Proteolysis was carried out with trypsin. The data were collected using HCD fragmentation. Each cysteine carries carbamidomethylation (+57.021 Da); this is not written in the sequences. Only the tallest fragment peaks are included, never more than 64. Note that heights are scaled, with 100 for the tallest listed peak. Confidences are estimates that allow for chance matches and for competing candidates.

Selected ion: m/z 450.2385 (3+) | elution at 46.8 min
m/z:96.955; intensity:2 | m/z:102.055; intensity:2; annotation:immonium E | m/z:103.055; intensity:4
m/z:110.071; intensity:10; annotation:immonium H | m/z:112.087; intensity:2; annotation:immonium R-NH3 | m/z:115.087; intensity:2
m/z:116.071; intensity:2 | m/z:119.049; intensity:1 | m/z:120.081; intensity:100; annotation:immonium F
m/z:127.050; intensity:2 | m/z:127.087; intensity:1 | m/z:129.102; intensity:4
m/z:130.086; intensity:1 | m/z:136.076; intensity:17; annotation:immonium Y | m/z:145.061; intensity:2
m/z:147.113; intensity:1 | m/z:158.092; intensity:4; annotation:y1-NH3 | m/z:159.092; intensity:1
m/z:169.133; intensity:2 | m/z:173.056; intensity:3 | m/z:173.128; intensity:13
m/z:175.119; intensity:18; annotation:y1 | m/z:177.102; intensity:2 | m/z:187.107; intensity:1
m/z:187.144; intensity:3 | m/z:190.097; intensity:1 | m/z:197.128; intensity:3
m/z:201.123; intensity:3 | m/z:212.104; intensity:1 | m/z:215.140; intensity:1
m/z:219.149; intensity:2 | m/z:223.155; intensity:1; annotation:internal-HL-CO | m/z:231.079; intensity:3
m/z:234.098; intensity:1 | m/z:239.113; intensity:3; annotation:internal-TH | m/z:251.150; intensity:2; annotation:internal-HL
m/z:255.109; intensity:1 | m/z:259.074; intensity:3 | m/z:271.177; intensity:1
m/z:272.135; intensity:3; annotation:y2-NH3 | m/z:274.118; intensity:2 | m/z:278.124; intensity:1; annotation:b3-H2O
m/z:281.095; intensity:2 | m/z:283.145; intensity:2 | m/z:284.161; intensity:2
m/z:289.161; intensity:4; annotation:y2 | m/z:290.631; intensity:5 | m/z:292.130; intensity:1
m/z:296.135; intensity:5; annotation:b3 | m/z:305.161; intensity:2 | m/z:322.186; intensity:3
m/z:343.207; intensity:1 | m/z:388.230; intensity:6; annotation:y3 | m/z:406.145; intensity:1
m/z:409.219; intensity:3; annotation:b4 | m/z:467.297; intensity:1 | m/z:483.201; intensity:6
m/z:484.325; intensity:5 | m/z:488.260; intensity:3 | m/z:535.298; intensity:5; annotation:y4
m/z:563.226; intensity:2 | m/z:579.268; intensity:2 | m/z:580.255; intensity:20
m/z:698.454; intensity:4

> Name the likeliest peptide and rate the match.
GTHLLEYFVNR
Confidence: very high, 99%
Other contenders: none in contention

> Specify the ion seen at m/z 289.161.
Peak m/z 289.161 -> y2: the last 2 residues (NR), charge 1+.

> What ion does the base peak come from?
The ion immonium F accounts for m/z 120.081: the immonium ion of phenylalanine.